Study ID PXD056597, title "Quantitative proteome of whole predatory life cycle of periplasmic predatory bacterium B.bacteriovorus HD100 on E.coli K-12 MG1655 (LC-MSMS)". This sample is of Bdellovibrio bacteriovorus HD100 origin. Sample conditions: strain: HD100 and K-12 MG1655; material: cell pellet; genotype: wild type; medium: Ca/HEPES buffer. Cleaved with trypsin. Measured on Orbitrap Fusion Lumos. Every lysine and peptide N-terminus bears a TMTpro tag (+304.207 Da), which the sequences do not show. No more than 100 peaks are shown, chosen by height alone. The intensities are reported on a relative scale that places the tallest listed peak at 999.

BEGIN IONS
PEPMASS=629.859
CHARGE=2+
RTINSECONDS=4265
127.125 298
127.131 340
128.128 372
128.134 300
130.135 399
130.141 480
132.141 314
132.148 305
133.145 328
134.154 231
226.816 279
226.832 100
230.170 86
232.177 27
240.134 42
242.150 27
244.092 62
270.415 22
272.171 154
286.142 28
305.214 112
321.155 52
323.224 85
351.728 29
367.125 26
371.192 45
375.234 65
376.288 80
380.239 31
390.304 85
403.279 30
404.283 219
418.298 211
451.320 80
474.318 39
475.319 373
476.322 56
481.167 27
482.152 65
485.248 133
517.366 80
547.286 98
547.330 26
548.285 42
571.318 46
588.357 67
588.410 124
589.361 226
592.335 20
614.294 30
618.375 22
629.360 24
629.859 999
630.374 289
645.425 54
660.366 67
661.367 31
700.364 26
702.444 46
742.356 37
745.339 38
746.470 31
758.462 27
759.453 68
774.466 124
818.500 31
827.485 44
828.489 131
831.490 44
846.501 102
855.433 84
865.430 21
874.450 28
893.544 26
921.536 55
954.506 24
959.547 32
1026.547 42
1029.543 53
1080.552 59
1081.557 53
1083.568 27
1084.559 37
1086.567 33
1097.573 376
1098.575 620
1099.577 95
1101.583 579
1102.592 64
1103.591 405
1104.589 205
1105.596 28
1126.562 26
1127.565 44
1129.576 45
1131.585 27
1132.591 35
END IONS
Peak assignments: precursor++ (629.859), reporter (130.141), reporter (130.135), reporter (128.128), reporter (127.131), reporter (133.145), reporter (132.141), reporter (132.148), reporter (128.134), reporter (127.125), reporter (134.154), b1 (404.283), y3 (485.248), b4 (774.466), whole tag (305.214), y6 (855.433), b2 (517.366), a1 (376.288), b5 (921.536), b3 (645.425), y2-NH3 (321.155), y5 (742.356), a4 (746.470), y4 (614.294), a5 (893.544)
Call: VLQEFYR
Probability: 90%
Modified residues: only the fixed ones; Formula: C53[13C]7H92N12[15N]2O15; Intensity explained: 45%; Bonds covered: 5 of 6; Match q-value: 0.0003; Observed mass: 1257.703 Da